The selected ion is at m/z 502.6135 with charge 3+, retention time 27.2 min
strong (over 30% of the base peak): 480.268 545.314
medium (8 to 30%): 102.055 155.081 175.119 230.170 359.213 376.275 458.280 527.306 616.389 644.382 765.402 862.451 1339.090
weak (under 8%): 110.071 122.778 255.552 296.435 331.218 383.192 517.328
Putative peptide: [+229.1629]-EVSVPGLDPAHR
P(correct): 99%
Share of listed intensity explained: 86%
Bonds covered: 7 of 11
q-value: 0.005
Organism: Homo sapiens
Measured neutral mass: 1504.819 Da
Residues the ladder does not order: G6-D8, P9-H11
Assignments: 102.055 (imm. E) | 110.071 (imm. H) | 155.081 (PG internal) | 175.119 (y1) | 230.170 (tag ion) | 331.218 (a1) | 359.213 (b1) | 383.192 (PGLD internal) | 458.280 (b2) | 480.268 (y4) | 527.306 (b3-H2O) | 545.314 (b3) | 616.389 (a4) | 644.382 (b4) | 765.402 (y7) | 862.451 (y8)

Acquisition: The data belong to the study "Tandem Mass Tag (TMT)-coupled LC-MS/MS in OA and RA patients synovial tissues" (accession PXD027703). The material is from Homo sapiens. Recorded for this sample: run type: fraction series; material: synovial tissue; mixed groups: rheumatoid arthritis pools and osteoarthritis pools; extract: high pH reversed-phase peptide fraction. Proteins were proteolysed with trypsin. Tandem mass spectra were obtained on Q Exactive by means of HCD fragmentation.